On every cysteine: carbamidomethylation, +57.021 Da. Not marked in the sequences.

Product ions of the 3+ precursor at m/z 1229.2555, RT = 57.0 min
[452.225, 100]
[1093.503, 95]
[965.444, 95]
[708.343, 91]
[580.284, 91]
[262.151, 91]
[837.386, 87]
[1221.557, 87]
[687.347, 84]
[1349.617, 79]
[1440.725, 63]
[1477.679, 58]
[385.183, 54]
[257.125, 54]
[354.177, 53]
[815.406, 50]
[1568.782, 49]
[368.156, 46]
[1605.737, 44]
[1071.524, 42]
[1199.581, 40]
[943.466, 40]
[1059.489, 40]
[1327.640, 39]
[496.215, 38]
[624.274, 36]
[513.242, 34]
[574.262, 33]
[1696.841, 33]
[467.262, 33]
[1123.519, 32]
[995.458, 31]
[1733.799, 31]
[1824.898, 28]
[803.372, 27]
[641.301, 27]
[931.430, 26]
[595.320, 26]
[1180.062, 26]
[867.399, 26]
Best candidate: GYPQQIQQQQQLQQQQQQQQQQQEQQW[Trp->Kynurenin]SR (confidence 0.90)
Modified residues: oxidation to kynurenine on W27
Formula: C152H237N53O55
Calculated monoisotopic mass: 3684.7378 Da
Precursor mass error: +1.9 ppm
Explained intensity: 93%
Backbone bonds with an ion: 23 of 28
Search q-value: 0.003
Precursor neutral mass: 3684.745 Da
Peak labels: 257.13 -> QQ internal, 262.15 -> y2, 354.18 -> PQQ internal, 385.18 -> QQQ internal, 452.23 -> y3, 467.26 -> PQQI internal, 513.24 -> QQQQ internal, 574.26 -> b5, 580.28 -> y4, 595.32 -> PQQIQ internal, 687.35 -> b6, 708.34 -> y5, 803.37 -> y12^2, 815.41 -> b7, 837.39 -> y6, 867.40 -> y13^2, 931.43 -> y14^2, 943.47 -> b8, 965.44 -> y7, 995.46 -> y15^2, 1059.49 -> y16^2, 1071.52 -> b9, 1093.50 -> y8, 1123.52 -> y17^2, 1180.06 -> y18^2, 1199.58 -> b10, 1221.56 -> y9, 1327.64 -> b11, 1349.62 -> y10, 1440.73 -> b12, 1477.68 -> y11, 1568.78 -> b13, 1605.74 -> y12, 1696.84 -> b14, 1733.80 -> y13, 1824.90 -> b15

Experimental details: The biological source of the sample is Arabidopsis thaliana. The proteins had been digested by trypsin. Acquired on Q Exactive with HCD.